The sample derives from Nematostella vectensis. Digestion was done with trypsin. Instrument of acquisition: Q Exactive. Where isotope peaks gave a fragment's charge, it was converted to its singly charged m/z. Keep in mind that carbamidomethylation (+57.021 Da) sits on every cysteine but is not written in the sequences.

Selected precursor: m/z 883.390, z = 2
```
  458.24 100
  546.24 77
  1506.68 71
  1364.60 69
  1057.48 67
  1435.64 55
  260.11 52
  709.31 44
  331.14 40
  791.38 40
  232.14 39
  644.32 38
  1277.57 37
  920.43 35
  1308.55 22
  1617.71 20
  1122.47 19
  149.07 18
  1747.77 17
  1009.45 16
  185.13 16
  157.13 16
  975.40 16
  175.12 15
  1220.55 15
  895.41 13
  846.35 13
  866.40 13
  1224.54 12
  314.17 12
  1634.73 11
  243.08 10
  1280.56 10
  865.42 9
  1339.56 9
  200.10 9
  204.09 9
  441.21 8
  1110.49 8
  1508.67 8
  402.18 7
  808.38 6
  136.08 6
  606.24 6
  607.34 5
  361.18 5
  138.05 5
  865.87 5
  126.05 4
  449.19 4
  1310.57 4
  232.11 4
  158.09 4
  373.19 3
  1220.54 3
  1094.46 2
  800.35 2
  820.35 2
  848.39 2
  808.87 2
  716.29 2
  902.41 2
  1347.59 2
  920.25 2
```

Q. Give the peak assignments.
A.
175.12	y1
232.14	y2
361.18	y3
458.24	y4
644.32	y5
791.38	y6
920.43	y7
1057.48	y8
1220.55	y9
1277.57	y10
1364.60	y11
1435.64	y12
1506.68	y13
1634.73	y14
260.11	b2
331.14	b3
402.18	b4
846.35	b8
975.40	b9
1122.47	b10
1308.55	b11
158.09	y1-NH3
441.21	y4-NH3
902.41	y7-H2O
1617.71	y14-NH3
808.87	y14-H2O++
243.08	b2-NH3
232.11	a2
200.10	internal QA
136.08	Y immonium

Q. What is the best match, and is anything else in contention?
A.
* MQAASGYHEFWPEGR, probability 99%

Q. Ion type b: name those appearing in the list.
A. b2, b3, b4, b8, b9, b10 and b11.

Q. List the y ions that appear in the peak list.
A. y1, y2, y3, y4, y5, y6, y7, y8, y9, y10, y11, y12, y13 and y14.

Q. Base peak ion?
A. That's y4 at m/z 458.24, in other words the last 4 residues (PEGR), charge 1+.

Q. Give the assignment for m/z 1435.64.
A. The peak at m/z 1435.64 is y12: the last 12 residues (ASGYHEFWPEGR), charge 1+.